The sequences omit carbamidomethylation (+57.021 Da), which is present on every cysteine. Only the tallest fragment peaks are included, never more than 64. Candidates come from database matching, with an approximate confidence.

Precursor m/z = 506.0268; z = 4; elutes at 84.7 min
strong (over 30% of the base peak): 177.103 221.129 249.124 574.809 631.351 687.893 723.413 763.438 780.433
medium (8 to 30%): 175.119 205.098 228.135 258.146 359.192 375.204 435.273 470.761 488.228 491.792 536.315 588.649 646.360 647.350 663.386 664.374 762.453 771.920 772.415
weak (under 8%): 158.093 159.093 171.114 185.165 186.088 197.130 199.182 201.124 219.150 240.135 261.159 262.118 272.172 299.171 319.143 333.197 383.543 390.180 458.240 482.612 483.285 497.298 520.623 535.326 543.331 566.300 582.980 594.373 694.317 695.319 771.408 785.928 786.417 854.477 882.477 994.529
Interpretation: SGLGFNALIHAHRPDLFR
ID confidence: confident, 99%
Other contenders: none found
Theoretical neutral mass: 2020.0755 Da | Error: +1.3 ppm | Bond coverage: 10 of 17 | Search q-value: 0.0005 | Measured neutral mass: 2020.078 Da | Stretches of unproven order: S1-L3, G4-F5, H10-A11, H12-R13, P14-D15, L16-F17
Marked peaks: y1 (175.119); y3 (435.273); y5 (647.350); y7 2+ (470.761); y9 2+ (574.809); y9 3+ (383.543); y10 2+ (631.351); y11 2+ (687.893); y12 2+ (723.413); y12 3+ (482.612); y13 2+ (780.433); y13 3+ (520.623); y15 2+ (882.477); y15 3+ (588.649); b3 (258.146); y1-NH3 (158.093); y8-NH3 (994.529); y9-NH3 2+ (566.300); y13-NH3 2+ (771.920); b3-H2O (240.135); internal GL (171.114); internal GF-CO (177.103); internal NA (186.088); internal GF (205.098); internal GLG (228.135); internal LF (261.159); internal FN (262.118); internal NAL (299.171); internal GFN (319.143); internal GLGF (375.204); internal GFNA (390.180); y13-NH3 2+ isotope (772.415)

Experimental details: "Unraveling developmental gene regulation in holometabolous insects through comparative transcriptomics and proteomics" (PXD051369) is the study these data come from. Sampled organism(s): Bombyx mori. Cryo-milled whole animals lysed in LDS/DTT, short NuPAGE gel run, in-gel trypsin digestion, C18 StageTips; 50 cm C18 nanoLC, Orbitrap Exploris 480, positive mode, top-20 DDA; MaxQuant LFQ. Recorded for this sample: material: whole animal; time: pupa, day 3 post-pupation; stage: pupa. Proteins were proteolysed with trypsin. The peptide ions were fragmented by HCD; the mass spectrometer was Orbitrap Exploris 480.